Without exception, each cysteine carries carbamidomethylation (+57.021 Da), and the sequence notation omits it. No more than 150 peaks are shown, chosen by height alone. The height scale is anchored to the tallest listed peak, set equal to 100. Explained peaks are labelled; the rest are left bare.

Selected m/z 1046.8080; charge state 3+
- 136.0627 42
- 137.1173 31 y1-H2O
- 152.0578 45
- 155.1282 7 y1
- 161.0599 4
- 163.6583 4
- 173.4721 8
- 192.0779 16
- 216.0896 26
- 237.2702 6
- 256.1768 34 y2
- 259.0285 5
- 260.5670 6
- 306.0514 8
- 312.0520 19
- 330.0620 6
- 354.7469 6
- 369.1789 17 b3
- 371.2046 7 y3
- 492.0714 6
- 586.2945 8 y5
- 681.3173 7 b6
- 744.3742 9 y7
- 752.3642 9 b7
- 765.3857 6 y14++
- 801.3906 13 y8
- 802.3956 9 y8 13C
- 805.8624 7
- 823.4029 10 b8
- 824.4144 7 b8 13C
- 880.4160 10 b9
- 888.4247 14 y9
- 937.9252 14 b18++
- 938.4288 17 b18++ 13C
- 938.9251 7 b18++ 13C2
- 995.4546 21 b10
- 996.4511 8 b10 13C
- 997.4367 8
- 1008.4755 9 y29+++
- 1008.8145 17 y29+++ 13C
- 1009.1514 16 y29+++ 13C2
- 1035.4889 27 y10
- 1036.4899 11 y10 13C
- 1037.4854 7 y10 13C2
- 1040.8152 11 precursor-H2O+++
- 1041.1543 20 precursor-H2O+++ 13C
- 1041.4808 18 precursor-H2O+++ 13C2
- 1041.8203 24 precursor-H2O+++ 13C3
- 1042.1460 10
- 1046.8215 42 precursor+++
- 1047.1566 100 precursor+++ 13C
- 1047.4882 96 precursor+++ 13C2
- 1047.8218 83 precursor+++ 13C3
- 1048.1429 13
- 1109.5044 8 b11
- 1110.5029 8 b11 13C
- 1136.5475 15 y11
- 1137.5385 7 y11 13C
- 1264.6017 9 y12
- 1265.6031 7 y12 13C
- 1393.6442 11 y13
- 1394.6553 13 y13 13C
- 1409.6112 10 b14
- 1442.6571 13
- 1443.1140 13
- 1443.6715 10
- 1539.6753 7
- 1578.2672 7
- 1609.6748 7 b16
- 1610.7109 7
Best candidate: DSR[+10.0083]PSQAAGDNQGDEAK[+8.0142]EQTFSGGTSQDTK[+8.0142]
Posterior probability: 99%
Elemental formula: C105[13C]18H194N32[15N]8O55
Mass error: +1.3 ppm
Cleavages seen: 21 of 29
Organism: Homo sapiens
Observed mass: 3137.402 Da
Stretches of unproven order: S2-R3, P4-Q6, Q12-D14, E15-A16, G24-T25, S26-Q27

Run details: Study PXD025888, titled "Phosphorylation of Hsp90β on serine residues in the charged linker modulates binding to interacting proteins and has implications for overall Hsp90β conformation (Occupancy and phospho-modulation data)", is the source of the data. Sample organism: Homo sapiens. Spectra from Orbitrap Fusion.